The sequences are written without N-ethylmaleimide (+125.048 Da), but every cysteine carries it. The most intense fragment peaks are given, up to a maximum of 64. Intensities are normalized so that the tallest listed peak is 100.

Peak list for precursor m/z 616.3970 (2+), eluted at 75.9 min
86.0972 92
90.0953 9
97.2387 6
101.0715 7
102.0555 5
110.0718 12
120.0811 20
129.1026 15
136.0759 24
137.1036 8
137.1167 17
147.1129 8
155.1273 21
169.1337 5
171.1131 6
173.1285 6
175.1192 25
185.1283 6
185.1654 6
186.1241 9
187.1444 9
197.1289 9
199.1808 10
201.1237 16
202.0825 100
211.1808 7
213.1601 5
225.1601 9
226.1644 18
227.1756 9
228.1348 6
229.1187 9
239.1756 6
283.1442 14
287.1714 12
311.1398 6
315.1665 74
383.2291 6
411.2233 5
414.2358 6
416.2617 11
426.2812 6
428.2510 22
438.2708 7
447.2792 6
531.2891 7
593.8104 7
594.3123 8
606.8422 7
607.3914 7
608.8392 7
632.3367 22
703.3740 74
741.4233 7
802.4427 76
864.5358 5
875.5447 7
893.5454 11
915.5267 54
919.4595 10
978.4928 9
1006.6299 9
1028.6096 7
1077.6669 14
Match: LR[Label:13C(6)15N(4)]GSLVGLSLAK[Label:13C(6)15N(2)]
Confidence: about even
Observed mass: 1230.779 Da
Ions assigned:
imm(L/I) 86.10
y1-H2O+ 137.12
y1+ 155.13
y2+ 226.16
y4+ 426.28
b9-H2O++ 438.27
b9++ 447.28
prec-H2O++ 607.39
b9+ 893.55
b10+ 1006.63
b11+ 1077.67

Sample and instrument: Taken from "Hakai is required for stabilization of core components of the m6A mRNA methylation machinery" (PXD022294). Sample from Drosophila melanogaster. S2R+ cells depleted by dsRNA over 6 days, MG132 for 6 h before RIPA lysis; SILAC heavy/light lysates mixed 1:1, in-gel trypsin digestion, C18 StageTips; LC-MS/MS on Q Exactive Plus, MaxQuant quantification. Experimental condition: strain: S2R+; material: cells; silac mix: Hakai knockdown (heavy) vs lacZ control knockdown (light), forward. The proteins underwent trypsin digestion. MS2 spectra: HCD, acquired on Q Exactive Plus.